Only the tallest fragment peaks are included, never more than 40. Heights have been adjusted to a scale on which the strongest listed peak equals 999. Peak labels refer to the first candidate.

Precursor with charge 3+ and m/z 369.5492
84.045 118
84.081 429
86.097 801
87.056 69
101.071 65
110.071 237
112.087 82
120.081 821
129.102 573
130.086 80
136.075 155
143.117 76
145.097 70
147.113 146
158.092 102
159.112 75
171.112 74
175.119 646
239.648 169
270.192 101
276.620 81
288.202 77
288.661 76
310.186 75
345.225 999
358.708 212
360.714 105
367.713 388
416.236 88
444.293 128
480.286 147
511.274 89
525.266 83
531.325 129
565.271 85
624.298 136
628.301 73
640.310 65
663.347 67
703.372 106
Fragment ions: 175.12: y1 | 288.20: y2 | 345.23: y3 | 444.29: y4 | 531.33: y5 | 703.37: y7 | 416.24: y8++ | 480.29: y9++ | 288.66: b5++ | 663.35: b6 | 158.09: y1-NH3 | 270.19: y2-H2O | 143.12: internal GL-CO | 171.11: internal GL | 84.08: K-NH3 immonium | 86.10: L/I immonium | 112.09: R-NH3 immonium | 120.08: F immonium
Top hit: FKKGDSVGLR [0.99]
Mods: none
Formula: C49H83N15O14
Theoretical neutral mass: 1105.6244 Da
Error: +1.2 ppm
Explained intensity: 61%
Bond coverage: 8 of 9
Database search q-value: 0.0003

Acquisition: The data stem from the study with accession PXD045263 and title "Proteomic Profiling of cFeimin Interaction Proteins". The sample was prepared from Homo sapiens. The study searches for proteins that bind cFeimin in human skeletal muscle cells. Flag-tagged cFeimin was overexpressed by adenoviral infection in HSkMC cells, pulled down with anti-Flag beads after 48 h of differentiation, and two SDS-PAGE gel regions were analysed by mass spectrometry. The sample: strain: HSkMC; material: skeletal muscle cells; genotype: overexpression of Flag-tagged cFeimin; treatment: adenoviral infection; bait Flag-cFeimin; time: 48 h differentiation; extract: anti-Flag (DYKDDDK) agarose pull-down; fraction: gel region 75-150 kDa. The proteins underwent trypsin digestion. Acquired on Orbitrap Fusion with HCD.